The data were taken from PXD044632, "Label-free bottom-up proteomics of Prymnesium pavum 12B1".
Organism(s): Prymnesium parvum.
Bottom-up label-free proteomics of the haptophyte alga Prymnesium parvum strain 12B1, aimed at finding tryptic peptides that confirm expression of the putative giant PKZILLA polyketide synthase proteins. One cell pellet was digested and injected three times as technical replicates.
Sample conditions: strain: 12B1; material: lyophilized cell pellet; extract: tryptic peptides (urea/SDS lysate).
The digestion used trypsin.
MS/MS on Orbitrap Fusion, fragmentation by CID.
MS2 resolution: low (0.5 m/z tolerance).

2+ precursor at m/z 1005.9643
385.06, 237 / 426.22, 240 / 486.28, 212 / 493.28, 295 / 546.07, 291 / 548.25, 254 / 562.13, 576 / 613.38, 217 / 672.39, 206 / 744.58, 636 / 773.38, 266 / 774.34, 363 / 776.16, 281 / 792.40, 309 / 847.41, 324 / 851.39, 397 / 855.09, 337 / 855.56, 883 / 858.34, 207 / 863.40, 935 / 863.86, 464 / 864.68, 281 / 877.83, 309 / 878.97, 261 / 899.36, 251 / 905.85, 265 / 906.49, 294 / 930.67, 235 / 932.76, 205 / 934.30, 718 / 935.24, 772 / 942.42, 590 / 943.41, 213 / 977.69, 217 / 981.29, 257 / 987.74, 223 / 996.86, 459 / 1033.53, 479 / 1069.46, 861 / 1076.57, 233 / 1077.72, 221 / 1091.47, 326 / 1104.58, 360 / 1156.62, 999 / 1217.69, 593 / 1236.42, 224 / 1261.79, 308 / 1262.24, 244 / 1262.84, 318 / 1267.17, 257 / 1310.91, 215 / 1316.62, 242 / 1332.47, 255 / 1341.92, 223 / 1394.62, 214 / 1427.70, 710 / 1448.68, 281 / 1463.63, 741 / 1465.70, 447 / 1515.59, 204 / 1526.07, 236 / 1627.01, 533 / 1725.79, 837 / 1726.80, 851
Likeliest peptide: ADVVYFC(cam)SPNNPTGAAATR (99%)
Formula: C86H131N25O29S
Theoretical neutral mass: 2009.9265 Da
Mass error: -6.2 ppm
Cleavages seen: 9 of 18
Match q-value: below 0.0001
Protein: Aminotransferase class I/classII large domain-containing protein (AB1Y20_015274, A0AB34JX97)
Location: 222-240
Taxon: Prymnesium parvum
Order not shown by the fragments: A1-V3, P9-N10, P12-T13, G14-R19
Fragment annotation:
  744.58 y_8
  858.34 y_9
  1069.46 y_11
  1156.62 y_12
  1316.62 y_13
  1463.63 y_14
  1627.01 y_15
  1725.79 y_16
  863.40 y_16++
  385.06 b_4
  548.25 b_5
  855.56 b_7
  942.42 b_8
  1465.70 b_13
  1448.68 b_13-NH3
  996.86 parent-H2O++
  943.41 b_8 M+1
  1726.80 y_16 M+1